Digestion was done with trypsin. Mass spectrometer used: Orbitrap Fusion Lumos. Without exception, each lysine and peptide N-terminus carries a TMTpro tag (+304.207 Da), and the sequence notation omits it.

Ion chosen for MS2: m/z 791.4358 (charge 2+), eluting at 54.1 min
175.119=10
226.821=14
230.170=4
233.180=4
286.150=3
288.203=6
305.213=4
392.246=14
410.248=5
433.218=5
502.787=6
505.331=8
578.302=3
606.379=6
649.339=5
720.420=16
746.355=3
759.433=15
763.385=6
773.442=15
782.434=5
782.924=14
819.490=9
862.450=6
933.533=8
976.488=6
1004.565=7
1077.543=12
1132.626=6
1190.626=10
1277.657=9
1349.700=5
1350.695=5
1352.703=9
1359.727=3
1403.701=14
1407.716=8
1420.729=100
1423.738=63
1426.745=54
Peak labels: 175.119 y1, 578.302 y4, 649.339 y5, 763.385 y6, 862.450 y7, 976.488 y8, 1077.543 y9, 1190.626 y10, 392.246 b1, 505.331 b2, 606.379 b3, 720.420 b4, 819.490 b5, 933.533 b6, 1004.565 b7, 1132.626 b8, 286.150 y2-NH3, 433.218 y3-NH3, 746.355 y6-NH3, 782.434 prec-H2O++, 782.924 prec-NH3++, 305.213 tag ion
Best candidate: SLTNVNAQFQR 0.99
Calculated mass: 1580.8595 Da
Cleavages seen: 9 of 10
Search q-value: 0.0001
Measured neutral mass: 1580.857 Da
Order not fixed by the main ion series: F9-Q10